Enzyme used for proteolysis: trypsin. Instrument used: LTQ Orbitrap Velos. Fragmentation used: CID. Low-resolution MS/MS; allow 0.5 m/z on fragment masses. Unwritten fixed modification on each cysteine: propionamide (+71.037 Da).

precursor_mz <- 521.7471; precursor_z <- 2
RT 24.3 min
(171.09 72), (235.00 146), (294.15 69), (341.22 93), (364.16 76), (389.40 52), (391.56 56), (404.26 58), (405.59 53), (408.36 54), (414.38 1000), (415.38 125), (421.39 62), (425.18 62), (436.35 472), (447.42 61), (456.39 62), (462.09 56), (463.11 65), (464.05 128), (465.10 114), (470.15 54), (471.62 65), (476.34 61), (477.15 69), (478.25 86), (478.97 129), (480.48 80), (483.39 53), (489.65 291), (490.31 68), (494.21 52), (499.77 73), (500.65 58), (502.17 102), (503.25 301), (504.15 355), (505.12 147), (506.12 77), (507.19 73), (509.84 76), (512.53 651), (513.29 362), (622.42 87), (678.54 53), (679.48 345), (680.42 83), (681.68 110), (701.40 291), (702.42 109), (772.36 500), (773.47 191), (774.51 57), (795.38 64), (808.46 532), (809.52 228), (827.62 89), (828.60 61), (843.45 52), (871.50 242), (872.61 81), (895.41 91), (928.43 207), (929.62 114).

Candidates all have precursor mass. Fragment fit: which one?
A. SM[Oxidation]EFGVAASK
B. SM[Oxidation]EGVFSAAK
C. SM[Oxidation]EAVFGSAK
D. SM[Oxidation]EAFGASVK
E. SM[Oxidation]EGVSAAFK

Best fit: E

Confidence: 0.99
What each peak is: {"b2": 235.00, "y2": 294.15, "b3": 364.16, "b4": 421.39, "y4": 436.35, "y9^2": 478.25, "b5-H2O": 502.17, "precursor-H2O^2": 512.53, "y6": 622.42, "y7": 679.48, "y7+i": 680.42, "y8": 808.46, "y8+i": 809.52}